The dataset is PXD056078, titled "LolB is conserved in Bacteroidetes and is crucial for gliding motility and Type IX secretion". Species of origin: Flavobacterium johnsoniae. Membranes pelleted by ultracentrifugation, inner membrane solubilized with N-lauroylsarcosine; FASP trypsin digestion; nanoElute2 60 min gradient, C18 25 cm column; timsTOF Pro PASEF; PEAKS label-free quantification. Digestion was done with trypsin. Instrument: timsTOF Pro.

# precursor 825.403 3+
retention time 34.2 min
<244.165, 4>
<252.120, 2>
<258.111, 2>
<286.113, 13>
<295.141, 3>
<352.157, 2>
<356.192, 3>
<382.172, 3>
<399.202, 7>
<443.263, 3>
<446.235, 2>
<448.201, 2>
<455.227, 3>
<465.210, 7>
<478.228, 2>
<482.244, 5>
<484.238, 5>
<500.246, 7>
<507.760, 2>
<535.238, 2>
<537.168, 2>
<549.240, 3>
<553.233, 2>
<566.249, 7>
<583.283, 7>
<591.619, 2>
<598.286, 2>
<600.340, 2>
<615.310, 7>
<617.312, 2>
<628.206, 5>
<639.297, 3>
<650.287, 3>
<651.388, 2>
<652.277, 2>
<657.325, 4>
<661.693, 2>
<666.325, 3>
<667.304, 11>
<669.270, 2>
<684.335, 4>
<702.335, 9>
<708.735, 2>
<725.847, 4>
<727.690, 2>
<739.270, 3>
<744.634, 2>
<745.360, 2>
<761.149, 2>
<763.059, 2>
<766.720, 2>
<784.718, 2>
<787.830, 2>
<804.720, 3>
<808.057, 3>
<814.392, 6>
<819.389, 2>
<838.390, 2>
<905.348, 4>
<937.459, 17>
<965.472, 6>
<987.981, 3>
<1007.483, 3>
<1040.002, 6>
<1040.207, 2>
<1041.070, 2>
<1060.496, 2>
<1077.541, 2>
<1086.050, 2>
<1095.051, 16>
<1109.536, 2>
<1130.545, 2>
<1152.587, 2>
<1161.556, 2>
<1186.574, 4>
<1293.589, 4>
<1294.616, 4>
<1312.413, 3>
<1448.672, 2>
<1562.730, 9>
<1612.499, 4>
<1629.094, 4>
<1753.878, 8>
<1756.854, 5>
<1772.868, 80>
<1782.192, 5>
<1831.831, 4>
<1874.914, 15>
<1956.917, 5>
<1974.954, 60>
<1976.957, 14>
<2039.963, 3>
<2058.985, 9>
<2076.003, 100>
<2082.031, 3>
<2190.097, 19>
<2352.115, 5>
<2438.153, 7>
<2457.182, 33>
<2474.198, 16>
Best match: NGNLTTTPLNGVDYHYVGDAQPK
Reliability: very strong
Close rivals: nothing close
PTMs: none
Elemental formula: C108H164N30O37
Explained intensity: 57%
Bond coverage: 11 of 22
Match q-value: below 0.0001
From protein: SusC-like TonB-dependent receptor (Fjoh_3127, A5FF77)
Location: 834-856
Taxon: Flavobacterium johnsoniae
Fragment annotation:
y2 244.165
y4 443.263
y6 615.310
y9++ 507.760
y13 1448.672
y14 1562.730
y16 1772.868
y17++ 937.459
y18 1974.954
y18++ 987.981
y19 2076.003
y20++ 1095.051
b3 286.113
b4 399.202
b5 500.246
b7 702.335
y6-NH3 598.286
y18-H2O 1956.917
y19-NH3 2058.985
y20-H2O++ 1086.050
b4-NH3 382.172
b5-H2O 482.244
b6-H2O 583.283
b7-H2O 684.335
b19-H2O++ 1007.483
precursor-H2O+++ 819.389
precursor 2474.198